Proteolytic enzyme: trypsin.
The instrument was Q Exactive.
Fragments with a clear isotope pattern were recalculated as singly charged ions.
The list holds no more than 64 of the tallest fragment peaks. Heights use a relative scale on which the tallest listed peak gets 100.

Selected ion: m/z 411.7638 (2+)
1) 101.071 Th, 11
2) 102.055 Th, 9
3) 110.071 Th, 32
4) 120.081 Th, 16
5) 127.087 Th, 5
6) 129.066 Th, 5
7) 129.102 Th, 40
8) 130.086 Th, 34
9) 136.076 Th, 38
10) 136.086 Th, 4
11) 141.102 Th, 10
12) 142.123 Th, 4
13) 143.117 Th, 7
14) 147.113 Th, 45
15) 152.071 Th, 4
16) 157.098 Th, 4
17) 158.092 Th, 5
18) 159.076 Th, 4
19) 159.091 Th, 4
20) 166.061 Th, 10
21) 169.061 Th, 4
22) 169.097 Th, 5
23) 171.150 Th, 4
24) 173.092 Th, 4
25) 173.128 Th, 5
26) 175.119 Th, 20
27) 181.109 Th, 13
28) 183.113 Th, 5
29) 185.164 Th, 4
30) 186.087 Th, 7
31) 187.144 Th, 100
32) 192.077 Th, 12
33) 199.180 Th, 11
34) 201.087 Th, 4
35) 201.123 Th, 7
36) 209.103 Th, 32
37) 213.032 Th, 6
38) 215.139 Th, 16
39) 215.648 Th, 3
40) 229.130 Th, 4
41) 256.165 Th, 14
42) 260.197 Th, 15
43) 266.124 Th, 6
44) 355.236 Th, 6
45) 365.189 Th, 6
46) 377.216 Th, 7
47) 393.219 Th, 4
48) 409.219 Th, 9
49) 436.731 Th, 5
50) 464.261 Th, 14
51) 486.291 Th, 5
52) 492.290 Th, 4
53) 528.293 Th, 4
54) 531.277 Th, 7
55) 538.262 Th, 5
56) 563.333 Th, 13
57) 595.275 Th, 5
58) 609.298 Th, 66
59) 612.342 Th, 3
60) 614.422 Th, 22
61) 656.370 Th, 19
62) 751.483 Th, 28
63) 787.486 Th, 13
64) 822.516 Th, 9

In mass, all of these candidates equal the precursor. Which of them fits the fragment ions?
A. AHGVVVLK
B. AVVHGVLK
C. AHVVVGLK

The peptide is AHGVVVLK (A).

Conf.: 99%
Annotation: 110.071 is Imm-H, 129.102 is y1-H2O, 130.086 is y1-NH3, 147.113 is y1, 181.109 is a2, 209.103 is b2, 256.165 is GVV internal, 260.197 is y2, 266.124 is b3, 355.236 is GVVV internal, 365.189 is b4, 464.261 is b5, 563.333 is b6, 614.422 is y6, 751.483 is y7, 822.516 is precursor